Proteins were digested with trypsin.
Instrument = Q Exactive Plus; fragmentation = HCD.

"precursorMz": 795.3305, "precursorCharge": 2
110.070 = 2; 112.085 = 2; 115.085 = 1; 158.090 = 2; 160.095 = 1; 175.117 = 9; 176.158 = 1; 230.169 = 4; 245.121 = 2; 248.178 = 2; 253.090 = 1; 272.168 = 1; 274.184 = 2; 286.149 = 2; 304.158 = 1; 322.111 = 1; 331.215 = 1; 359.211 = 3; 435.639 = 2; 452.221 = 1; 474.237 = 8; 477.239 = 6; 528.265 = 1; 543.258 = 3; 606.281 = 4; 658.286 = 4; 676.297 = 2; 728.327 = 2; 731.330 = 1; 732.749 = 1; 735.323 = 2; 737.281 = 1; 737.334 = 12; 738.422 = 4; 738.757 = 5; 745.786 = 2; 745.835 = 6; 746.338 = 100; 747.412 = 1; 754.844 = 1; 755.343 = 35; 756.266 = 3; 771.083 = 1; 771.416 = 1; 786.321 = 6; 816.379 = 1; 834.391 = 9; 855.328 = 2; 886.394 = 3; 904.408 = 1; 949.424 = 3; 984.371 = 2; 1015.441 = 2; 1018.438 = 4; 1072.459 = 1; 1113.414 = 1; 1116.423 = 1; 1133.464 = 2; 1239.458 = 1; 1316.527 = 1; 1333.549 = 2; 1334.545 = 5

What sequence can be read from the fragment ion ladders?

The precursor appears at m/z 795.3305 with charge 2+; its neutral mass is 1588.646 Da.

Here is the y series, read from the C-terminus and starting from water plus a proton (19.018):
y1 175.117: +156.099 = R
y? 477.239: +302.122 = a gap that this step does not resolve
y? 606.281: +129.042 = E
y? 735.323: +129.042 = E
y? 834.391: +99.068 = V
y? 949.424: +115.033 = D
y? 1116.423: +166.999 = S(+79.97)
From the last y ion to the whole peptide (MH+): 473.23 = a gap that could be D + E, after taking off the terminal +229.16

b series from the N-terminal end, starting value H+ (1.007):
b1 359.211: +358.204 = E with the terminal +229.16
b2 474.237: +115.026 = D
b? 756.266: +282.029 = a gap that this step does not resolve
b? 855.328: +99.062 = V
b? 984.371: +129.043 = E
b? 1113.414: +129.043 = E

Sequence with mass gaps: (+229.16)-EDS(+79.97)DVEE<gap 302.122>R.

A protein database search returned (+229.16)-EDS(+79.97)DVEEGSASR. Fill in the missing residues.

The gap of 302.122 is GSAS, calculated 302.123.
The whole peptide comes to 1588.646 Da, against 1588.646 measured.

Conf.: confident
Matched peaks: 175.117 = y1, 477.239 = y5, 606.281 = y6, 735.323 = y7, 834.391 = y8, 949.424 = y9, 1116.423 = y10, 359.211 = b1, 474.237 = b2, 756.266 = b4, 855.328 = b5, 984.371 = b6, 1113.414 = b7, 158.090 = y1-NH3, 245.121 = y2-NH3, 816.379 = y8-H2O, 1018.438 = y10-H3PO4, 1133.464 = y11-H3PO4, 543.258 = b3-H3PO4, 658.286 = b4-H3PO4, 886.394 = b6-H3PO4, 1015.441 = b7-H3PO4, 1072.459 = b8-H3PO4, 1239.458 = b9-H2O, 331.215 = a1, 746.338 = parent-H3PO4++, 786.321 = parent-H2O++, 112.085 = Imm-R-NH3, 230.169 = whole tag